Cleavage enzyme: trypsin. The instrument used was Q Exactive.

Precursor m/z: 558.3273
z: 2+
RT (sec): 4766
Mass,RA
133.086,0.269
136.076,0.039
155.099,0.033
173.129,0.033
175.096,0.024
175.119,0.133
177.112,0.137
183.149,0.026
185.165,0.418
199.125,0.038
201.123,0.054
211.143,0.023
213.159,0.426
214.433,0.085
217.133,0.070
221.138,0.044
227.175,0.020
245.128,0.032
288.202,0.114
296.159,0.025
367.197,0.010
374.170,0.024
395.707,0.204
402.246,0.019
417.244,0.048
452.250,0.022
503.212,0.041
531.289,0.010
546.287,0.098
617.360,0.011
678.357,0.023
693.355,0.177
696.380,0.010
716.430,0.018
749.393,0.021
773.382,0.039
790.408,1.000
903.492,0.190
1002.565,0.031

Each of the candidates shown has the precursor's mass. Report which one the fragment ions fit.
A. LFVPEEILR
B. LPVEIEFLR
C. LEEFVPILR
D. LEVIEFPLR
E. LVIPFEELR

Candidate E: LVIPFEELR.

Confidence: 0.99
Peaks accounted for: 175.119: y(1)+, 183.149: internal IP-CO, 185.165: a(2)+, 211.143: internal IP, 213.159: b(2)+, 217.133: internal PF-CO, 245.128: internal PF, 288.202: y(2)+, 374.170: internal PFE, 395.707: y(6)++, 417.244: y(3)+, 452.250: y(7)++, 503.212: internal PFEE, 546.287: y(4)+, 693.355: y(5)+, 773.382: y(6)-NH3+, 790.408: y(6)+, 903.492: y(7)+, 1002.565: y(8)+